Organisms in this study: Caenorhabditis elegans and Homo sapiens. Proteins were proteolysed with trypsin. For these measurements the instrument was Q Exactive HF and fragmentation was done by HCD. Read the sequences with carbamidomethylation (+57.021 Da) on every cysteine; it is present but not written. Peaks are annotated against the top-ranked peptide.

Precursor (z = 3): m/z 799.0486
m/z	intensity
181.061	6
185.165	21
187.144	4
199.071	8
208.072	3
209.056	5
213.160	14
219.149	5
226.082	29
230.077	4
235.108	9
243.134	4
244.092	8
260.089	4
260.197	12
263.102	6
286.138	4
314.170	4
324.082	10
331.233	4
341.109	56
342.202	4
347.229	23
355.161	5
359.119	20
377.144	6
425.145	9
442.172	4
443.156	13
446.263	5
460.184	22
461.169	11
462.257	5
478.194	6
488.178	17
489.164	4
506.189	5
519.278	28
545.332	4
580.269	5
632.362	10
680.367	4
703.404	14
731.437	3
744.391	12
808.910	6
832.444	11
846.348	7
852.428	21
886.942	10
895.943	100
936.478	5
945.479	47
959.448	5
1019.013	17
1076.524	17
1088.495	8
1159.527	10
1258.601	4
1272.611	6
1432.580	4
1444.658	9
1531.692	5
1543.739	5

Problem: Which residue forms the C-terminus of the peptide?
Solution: Lysine, i.e. K.

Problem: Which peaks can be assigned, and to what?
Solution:
226.082	b_2-H2O
230.077	internal ND
235.108	internal DF-CO
243.134	internal EI
244.092	b_2
260.089	internal GDS
260.197	y_2
263.102	internal DF
286.138	internal IGD
314.170	internal IEA
341.109	b_3-H2O
347.229	y_3
359.119	b_3
377.144	internal NDF
462.257	y_4
478.194	a_4
488.178	b_4-H2O
489.164	b_4-NH3
506.189	b_4
519.278	y_5
632.362	y_6
680.367	y_12++
703.404	y_7
744.391	y_13++
808.910	y_14++
832.444	y_8
852.428	y_15++
886.942	y_16-H2O++
895.943	y_16++
936.478	y_17-H2O++
945.479	y_17++
1019.013	y_18++
1076.524	y_19++

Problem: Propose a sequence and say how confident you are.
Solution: ENDFVSSEQREEIEAIGDSIK
Match confidence: secure